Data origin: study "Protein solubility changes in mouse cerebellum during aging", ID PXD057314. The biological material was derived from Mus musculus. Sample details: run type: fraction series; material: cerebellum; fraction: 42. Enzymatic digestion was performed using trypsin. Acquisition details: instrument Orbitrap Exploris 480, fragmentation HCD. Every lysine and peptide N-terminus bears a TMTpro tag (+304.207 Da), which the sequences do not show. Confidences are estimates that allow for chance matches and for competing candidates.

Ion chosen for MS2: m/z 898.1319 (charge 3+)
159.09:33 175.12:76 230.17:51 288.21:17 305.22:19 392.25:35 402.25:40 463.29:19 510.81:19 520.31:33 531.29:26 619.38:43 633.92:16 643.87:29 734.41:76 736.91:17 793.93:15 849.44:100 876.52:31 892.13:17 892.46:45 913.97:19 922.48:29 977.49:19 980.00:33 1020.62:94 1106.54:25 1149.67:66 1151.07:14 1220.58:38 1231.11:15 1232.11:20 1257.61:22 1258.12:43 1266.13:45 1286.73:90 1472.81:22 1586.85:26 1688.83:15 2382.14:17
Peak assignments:
- immonium W, 159.09
- y1, 175.12
- y2, 288.21
- intact tag, 305.22
- b1, 392.25
- y3, 402.25
- b2, 463.29
- y6(2+), 510.81
- b3, 520.31
- y4, 531.29
- b4, 619.38
- y8(2+), 643.87
- b5, 734.41
- y9(2+), 736.91
- y10(2+), 793.93
- b6, 849.44
- precursor-H2O(3+), 892.13
- precursor-NH3(3+), 892.46
- y12-NH3(2+), 913.97
- y12(2+), 922.48
- b7, 977.49
- y13(2+), 980.00
- y6, 1020.62
- b8, 1106.54
- y7, 1149.67
- y17(2+), 1151.07
- b9, 1220.58
- y8, 1286.73
- y9, 1472.81
- y10, 1586.85
Hits: {"SAGVDDQENWHEGKENIR": "high"}
Modified residues: only the fixed ones; Formula: C102[13C]14H180N30[15N]4O39; Calculated mass: 2691.3498 Da; Error: +8.9 ppm; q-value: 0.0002; From protein: Cytosol aminopeptidase (Lap3, Q9CPY7); Location: 105-122; Neutral mass: 2691.374 Da; Residues whose order the peaks leave open: G13-K14